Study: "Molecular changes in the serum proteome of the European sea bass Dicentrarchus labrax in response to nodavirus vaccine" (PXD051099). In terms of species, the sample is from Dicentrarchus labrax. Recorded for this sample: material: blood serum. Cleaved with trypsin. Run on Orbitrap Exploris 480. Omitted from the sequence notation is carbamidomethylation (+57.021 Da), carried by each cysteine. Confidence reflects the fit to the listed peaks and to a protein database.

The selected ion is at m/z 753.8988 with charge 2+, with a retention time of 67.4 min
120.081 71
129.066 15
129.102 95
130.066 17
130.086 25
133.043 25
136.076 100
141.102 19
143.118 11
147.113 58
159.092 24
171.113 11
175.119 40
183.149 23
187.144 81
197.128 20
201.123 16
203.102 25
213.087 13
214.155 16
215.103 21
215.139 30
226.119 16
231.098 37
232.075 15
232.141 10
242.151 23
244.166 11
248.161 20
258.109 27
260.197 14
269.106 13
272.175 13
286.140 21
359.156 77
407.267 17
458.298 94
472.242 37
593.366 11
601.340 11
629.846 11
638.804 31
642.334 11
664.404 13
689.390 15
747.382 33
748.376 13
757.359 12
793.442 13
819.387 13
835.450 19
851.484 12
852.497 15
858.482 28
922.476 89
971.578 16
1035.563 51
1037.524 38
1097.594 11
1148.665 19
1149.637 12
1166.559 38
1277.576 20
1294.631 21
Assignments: y1 +K (147.113) | y2 +T (248.161) | y4 +PI (458.298) | y7 +MM(+15.99)V (835.450) | y8 +S (922.476) | y9 +I (1035.563) | b2 +TE (231.098) | b3 +Q (359.156) | b4 +L (472.242) | y1-H2O (129.102) | y1-NH3 (130.086) | y8-CH4SO (858.482) | y11-H2O^2 (629.846) | b2-H2O (213.087) | a2 (203.102)
Peptide call: TEQLISMM(+15.99)VPITK
ID confidence: 0.50
Other possibilities: TEQLISM(+15.99)MVPITK, probability 0.45
The peaks do not settle the modification site.
Source protein: Complement C3 (LOC127354389, A0A8C4HN87); Location: 503-515; Species: Dicentrarchus labrax
Probably mixed in: TLQEDEEASVFLK/2 at m/z 754.88, with b2 (215.139) | y2 (260.197) | y3 (407.267) | y5 (593.366) | y6 (664.404) | y7 (793.442) | y9 (1037.524) | y10 (1166.559)